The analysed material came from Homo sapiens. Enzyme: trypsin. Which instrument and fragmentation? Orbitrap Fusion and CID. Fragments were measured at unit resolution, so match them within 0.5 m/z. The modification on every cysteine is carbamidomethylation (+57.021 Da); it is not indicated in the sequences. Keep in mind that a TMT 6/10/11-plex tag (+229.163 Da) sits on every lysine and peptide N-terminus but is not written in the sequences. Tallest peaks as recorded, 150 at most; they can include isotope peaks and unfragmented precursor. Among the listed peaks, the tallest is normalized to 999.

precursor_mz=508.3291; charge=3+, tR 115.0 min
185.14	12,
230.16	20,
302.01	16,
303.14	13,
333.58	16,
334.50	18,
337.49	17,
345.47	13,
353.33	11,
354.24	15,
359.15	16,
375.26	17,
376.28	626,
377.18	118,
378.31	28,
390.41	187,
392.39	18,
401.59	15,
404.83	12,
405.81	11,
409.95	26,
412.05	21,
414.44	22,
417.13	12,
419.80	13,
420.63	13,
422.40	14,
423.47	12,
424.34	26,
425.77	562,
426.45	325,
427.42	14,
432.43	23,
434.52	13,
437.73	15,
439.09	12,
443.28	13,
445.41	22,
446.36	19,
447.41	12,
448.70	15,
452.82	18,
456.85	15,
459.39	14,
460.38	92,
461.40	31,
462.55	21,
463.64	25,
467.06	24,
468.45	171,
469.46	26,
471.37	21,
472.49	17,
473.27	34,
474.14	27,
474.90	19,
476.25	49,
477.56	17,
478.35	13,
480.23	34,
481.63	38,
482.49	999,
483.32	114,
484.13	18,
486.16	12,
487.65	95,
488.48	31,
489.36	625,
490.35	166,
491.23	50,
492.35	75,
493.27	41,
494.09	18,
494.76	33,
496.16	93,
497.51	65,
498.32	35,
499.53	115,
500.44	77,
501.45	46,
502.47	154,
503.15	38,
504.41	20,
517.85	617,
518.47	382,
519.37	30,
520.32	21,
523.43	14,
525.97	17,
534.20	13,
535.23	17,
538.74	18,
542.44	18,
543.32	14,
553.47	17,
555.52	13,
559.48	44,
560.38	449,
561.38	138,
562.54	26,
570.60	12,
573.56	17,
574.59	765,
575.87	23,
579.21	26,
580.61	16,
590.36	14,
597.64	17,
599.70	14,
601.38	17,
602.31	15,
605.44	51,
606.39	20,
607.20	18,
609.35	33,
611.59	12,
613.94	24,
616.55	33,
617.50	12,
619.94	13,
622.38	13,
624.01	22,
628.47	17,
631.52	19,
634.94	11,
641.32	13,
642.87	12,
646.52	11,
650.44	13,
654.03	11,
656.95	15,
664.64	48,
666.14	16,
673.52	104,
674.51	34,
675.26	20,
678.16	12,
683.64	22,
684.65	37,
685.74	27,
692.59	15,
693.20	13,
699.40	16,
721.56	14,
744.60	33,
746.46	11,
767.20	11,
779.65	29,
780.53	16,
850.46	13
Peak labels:
y1	376.28
y2	489.36
y3	560.38
y4	673.52
y5	744.60
b2	496.16
b3	609.35
b5(2+)	390.41
b6(2+)	425.77
b7(2+)	482.49
b8(2+)	517.85
b9(2+)	574.59
y2-H2O	471.37
parent-H2O(3+)	502.47
y1 M+1	377.18
y2 M+1	490.35
y3 M+1	561.38
y4 M+1	674.51
Best match: EHLGLALALK - 0.99
PTMs: only the fixed ones | Calculated monoisotopic mass: 1521.9648 Da | Explained intensity: 59% | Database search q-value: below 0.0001 | Protein: GTP-binding protein 2 (GTPBP2, Q9BX10) | Protein's organism: Homo sapiens | Order not fixed by the main ion series: E1-H2, G4-L5